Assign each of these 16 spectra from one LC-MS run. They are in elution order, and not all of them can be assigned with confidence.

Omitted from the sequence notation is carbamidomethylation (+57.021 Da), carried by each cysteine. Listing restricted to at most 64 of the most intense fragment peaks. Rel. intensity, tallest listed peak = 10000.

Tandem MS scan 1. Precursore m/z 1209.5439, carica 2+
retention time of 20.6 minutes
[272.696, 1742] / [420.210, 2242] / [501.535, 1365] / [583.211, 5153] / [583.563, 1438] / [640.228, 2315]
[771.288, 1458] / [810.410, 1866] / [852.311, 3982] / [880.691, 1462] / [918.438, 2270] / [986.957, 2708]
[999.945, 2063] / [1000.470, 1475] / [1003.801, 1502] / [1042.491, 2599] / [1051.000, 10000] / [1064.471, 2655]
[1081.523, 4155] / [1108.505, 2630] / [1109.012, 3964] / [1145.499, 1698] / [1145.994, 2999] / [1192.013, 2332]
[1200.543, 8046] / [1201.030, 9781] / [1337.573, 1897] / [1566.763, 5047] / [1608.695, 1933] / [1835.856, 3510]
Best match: SDDGAHGPDEKLDRDNYIQ[Deamidated]GSK
P(correct): 0.90
Other contenders: none
Mass error: +0.1 ppm; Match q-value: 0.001; Organism: Aspergillus brasiliensis; Stretches of unproven order: S1-D2, G4-A5, P8-D9, E10-D13, R14-D15, N16-I18, G20-K22
Peak assignments:
y(4)+ 420.210
y(7)+ 810.410
y(9)+ 1081.523
y(13)+ 1566.763
y(16)+ 1835.856
y(16)++ 918.438
y(17)++ 986.957
y(19)++ 1051.000
y(20)++ 1108.505
b(6)+ 583.211
b(7)+ 640.228
b(9)+ 852.311
b(13)+ 1337.573
b(15)+ 1608.695
b(18)++ 999.945
b(19)++ 1064.471
y(19)-NH3++ 1042.491
p-H2O++ 1200.543
p-NH3++ 1201.030
y(20)++ isotope 1109.012

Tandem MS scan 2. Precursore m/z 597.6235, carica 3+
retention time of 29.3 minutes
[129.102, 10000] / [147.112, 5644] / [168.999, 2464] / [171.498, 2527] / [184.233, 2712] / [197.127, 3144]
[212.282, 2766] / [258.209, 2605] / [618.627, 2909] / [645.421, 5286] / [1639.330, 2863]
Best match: KKDNDSEAQSDEKPAK with an M+1 precursor
P(correct): 0.60
Other contenders: none
Peak assignments:
y(1)+ 147.112
b(2)++ 129.102

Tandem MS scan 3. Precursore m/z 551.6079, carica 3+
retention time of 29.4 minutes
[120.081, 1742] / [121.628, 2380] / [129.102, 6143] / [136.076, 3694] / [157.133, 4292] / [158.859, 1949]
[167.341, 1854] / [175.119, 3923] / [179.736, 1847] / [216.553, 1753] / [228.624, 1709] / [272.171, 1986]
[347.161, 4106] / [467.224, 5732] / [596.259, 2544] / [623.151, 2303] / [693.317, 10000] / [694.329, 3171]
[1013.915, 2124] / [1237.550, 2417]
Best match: AIKGFVNDNPEYER with an M+1 precursor
P(correct): 0.90
Other contenders: none
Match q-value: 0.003; Organism: Aspergillus brasiliensis; Stretches of unproven order: A1-N9, Y12-E13
Peak assignments:
y(1)+ 175.119
y(3)+ 467.224
y(4)+ 596.259
y(5)+ 693.317
y(5)++ 347.161
a(2)+ 157.133
imm F 120.081
imm Y 136.076

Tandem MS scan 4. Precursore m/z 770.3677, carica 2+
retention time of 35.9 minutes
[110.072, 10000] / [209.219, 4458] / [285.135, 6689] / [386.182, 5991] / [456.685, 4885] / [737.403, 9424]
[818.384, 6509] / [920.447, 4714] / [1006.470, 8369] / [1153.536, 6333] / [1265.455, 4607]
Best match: TFHFSTGPGGGGGGFR with an M+1 precursor
P(correct): 0.60
Other contenders: none
Peak assignments:
y(10)+ 818.384
y(12)+ 1006.470
y(13)+ 1153.536
b(3)+ 386.182
internal-FH 285.135
imm H 110.072

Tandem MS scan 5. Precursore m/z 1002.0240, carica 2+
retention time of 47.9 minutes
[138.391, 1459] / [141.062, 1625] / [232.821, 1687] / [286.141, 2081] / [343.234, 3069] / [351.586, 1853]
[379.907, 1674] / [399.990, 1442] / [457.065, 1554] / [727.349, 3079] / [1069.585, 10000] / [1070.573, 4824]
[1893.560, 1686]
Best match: DLGATSSTTVPQTTEAVPVK with an M+1 precursor
P(correct): 0.60
Other contenders: none
Peak assignments:
y(3)+ 343.234
y(10)+ 1069.585
b(3)+ 286.141

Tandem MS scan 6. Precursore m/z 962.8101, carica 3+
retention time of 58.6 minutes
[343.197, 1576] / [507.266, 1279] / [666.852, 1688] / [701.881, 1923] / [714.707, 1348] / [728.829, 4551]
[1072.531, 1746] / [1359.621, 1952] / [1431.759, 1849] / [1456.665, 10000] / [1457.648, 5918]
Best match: unidentified

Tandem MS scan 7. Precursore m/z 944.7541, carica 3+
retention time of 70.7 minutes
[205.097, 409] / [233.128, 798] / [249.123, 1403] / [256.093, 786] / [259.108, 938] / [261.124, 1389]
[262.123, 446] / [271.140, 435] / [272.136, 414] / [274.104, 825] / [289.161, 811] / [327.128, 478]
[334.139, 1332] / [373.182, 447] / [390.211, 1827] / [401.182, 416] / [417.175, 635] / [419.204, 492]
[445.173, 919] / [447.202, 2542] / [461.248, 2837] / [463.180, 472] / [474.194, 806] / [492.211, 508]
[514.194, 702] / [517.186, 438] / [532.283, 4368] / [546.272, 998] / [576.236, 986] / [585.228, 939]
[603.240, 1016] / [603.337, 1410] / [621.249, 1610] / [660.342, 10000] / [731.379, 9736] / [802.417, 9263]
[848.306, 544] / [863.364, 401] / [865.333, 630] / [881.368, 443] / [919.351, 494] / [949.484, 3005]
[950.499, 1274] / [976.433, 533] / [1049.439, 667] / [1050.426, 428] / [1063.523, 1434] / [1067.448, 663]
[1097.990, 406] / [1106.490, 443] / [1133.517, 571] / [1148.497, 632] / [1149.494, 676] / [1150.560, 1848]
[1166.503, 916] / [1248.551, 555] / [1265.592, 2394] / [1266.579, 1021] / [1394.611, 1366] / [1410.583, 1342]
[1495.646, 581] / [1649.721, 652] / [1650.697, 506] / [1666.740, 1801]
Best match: NSNNGTTQFANNEFFSPM[Oxidation]NRYFGR with an M+3 precursor
P(correct): 0.30
Other contenders: NSNN[Deamidated]GTTQFANNEFFSPM[Oxidation]NRYFGR with an M+2 precursor, 0.15
A deamidated peptide is hard to tell from a heavier isotope of the unmodified one.
Peak assignments, taking the likeliest candidate:
b(11)+ 1149.494
y(21)-H2O++ 1248.551

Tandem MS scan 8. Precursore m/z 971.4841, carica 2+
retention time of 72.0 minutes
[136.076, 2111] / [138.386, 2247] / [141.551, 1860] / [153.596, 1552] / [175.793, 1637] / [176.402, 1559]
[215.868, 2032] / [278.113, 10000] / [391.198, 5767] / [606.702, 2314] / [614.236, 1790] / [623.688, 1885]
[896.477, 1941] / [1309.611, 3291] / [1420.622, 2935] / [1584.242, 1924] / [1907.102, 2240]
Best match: YNIIQSDLEDAYAAQVK with an M+1 precursor
P(correct): 0.60
Other contenders: none
Peak assignments:
y(12)+ 1309.611
b(2)+ 278.113
b(3)+ 391.198
imm Y 136.076

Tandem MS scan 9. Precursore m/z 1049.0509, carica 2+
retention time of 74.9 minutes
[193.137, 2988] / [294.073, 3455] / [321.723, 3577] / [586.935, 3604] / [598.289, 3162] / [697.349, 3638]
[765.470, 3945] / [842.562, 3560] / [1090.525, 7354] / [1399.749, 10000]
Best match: DPSQLGVPLVPGVDTASASTGK with an M+1 precursor
P(correct): 0.60
Other contenders: none
Peak assignments:
y(12)+ 1090.525
y(15)+ 1399.749
b(6)+ 598.289
b(7)+ 697.349

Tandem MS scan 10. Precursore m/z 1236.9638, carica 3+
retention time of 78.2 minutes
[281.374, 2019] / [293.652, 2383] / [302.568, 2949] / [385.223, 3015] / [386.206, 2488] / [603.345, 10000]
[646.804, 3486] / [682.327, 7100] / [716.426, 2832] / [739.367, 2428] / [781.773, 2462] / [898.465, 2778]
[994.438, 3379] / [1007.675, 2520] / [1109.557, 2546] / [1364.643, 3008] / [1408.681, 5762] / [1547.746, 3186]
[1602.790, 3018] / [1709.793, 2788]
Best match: HHQTYVNNLNAALASQASALDSNDITQLISIQQK with an M+2 precursor
P(correct): 0.40
Other contenders: HHQTYVNNLNAALASQASALDSN[Deamidated]DITQLISIQQK with an M+1 precursor, 0.15
A deamidated peptide is hard to tell from a heavier isotope of the unmodified one.
Peak assignments, taking the likeliest candidate:
y(5)+ 603.345
y(6)+ 716.426
y(14)+ 1602.790
b(8)+ 994.438
b(11)++ 646.804
b(12)++ 682.327
b(14)+ 1547.746
y(3)-NH3+ 386.206

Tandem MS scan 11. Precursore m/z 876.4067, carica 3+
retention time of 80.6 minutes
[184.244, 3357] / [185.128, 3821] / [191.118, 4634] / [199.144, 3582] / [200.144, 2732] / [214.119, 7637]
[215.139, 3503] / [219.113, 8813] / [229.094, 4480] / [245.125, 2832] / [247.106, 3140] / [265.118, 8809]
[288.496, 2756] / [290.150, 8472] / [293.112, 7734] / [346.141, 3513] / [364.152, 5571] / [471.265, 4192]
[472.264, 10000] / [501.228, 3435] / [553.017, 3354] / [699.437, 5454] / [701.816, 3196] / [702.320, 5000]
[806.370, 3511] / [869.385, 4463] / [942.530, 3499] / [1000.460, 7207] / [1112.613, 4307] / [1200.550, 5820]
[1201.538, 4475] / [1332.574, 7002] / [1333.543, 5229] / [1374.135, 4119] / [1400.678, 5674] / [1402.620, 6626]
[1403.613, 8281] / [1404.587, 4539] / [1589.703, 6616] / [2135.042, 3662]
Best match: EYALANNLFWAMAEGHACEISAR with an M+3 precursor
P(correct): 0.70
Other contenders: EYALAN[Deamidated]NLFWAMAEGHACEISAR with an M+2 precursor, 0.10; EYALANN[Deamidated]LFWAMAEGHACEISAR with an M+2 precursor, 0.10
A deamidated peptide is hard to tell from a heavier isotope of the unmodified one.
Organism: Aspergillus brasiliensis
Peak assignments, taking the likeliest candidate:
y(7)+ 806.370
y(9)+ 1000.460
y(11)+ 1200.550
y(13)+ 1402.620
y(13)++ 701.816
b(2)+ 293.112
b(3)+ 364.152
b(3)-H2O+ 346.141
a(2)+ 265.118
p-H2O+++ 869.385
y(13)++ isotope 702.320
y(13)+ isotope 1403.613

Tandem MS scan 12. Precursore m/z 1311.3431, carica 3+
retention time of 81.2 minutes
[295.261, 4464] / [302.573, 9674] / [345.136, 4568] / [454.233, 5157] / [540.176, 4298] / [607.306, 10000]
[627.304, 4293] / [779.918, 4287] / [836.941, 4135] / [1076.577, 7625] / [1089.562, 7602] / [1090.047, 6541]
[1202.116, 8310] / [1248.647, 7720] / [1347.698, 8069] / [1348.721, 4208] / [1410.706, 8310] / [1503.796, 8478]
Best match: EALGSVLDVQVATSSAPQPVEWYGVVTAGGVQKPESFK with an M+1 precursor
P(correct): 0.60
Other contenders: none
Peak assignments:
y(5)+ 607.306
y(10)+ 1076.577
y(12)+ 1248.647
y(15)+ 1503.796
y(20)++ 1089.562
y(22)++ 1202.116
y(27)++ 1410.706

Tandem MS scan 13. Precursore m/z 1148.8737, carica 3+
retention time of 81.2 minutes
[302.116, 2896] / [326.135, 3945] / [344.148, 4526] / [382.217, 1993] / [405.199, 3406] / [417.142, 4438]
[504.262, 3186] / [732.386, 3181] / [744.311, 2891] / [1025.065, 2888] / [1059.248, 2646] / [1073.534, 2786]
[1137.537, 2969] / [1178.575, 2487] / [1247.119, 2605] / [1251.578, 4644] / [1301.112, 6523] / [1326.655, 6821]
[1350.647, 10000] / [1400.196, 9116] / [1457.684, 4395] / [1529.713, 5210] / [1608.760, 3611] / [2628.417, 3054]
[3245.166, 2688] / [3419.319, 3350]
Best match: EVDWDVVVDLYFYRDPEAEENKEVVEEK with an M+1 precursor
P(correct): 0.90
Other contenders: none
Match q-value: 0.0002; Organism: Aspergillus brasiliensis; Stretches of unproven order: E1-D3, D9-L10, Y11-D15, P16-K22, E23-V24, E26-K28
Peak assignments:
y(3)+ 405.199
y(4)+ 504.262
y(6)+ 732.386
y(13)+ 1529.713
y(18)++ 1137.537
y(20)++ 1251.578
y(21)++ 1301.112
y(22)++ 1350.647
y(23)++ 1400.196
y(24)++ 1457.684
b(3)+ 344.148
b(6)+ 744.311
b(3)-H2O+ 326.135

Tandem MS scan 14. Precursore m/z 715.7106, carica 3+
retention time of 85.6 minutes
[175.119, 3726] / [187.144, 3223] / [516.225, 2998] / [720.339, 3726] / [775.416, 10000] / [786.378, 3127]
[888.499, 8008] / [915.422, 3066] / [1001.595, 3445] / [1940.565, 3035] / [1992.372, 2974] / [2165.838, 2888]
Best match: LGQCDVIEEVIIGEDTLIK with an M+1 precursor
P(correct): 0.90
Other contenders: none
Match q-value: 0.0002; Organism: Aspergillus brasiliensis; Stretches of unproven order: L1-I7, E9-I11, G13-T16, L17-K19
Peak assignments:
y(3)++ 187.144
y(7)+ 775.416
y(8)+ 888.499
b(7)+ 786.378
b(8)+ 915.422

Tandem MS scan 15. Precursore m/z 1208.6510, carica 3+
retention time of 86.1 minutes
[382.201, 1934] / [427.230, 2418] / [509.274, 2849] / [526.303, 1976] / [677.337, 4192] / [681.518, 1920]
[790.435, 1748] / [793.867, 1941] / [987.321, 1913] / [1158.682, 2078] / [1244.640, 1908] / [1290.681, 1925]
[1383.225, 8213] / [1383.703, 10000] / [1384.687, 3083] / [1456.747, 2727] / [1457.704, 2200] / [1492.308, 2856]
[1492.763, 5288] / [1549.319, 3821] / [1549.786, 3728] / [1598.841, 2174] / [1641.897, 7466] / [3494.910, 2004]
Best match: AGNALVIAFPGSGAFGTSAYKPEASVLAALLGGESSIK with an M+2 precursor
P(correct): 0.60
Other contenders: none
Peak assignments:
y(7)+ 677.337
y(8)+ 790.435
y(12)+ 1158.682
y(17)+ 1641.897
y(29)++ 1383.225
y(30)++ 1456.747
b(5)+ 427.230
b(6)+ 526.303
b(6)-NH3+ 509.274

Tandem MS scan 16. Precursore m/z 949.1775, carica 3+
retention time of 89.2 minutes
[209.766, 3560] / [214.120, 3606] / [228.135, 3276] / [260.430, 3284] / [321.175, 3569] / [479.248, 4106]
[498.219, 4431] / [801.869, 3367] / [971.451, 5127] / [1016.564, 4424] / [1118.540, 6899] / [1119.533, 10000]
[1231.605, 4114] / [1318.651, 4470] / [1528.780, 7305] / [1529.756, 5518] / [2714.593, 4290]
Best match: ALVQLSYAIGVAEPLSIFVETYGTSSK with an M+2 precursor
P(correct): 0.90
Other contenders: none
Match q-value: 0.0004; Organism: Aspergillus brasiliensis; Stretches of unproven order: A1-G10, V11-E13, P14-L15, V19-Y22, G23-T24, S25-K27
Peak assignments:
y(3)+ 321.175
y(5)+ 479.248
y(9)+ 971.451
y(10)+ 1118.540
y(11)+ 1231.605
y(12)+ 1318.651
y(14)+ 1528.780
b(10)+ 1016.564
internal-VQ 228.135

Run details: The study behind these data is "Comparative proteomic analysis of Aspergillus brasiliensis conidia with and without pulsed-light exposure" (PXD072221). The sample analysed here came from Aspergillus brasiliensis CBS 101740. Recorded for this sample: strain: CBS 101740; material: conidia; treatment: pulsed light; dose: 1.24 J/cm2. The peptides result from digestion with trypsin. Measured on Q Exactive HF.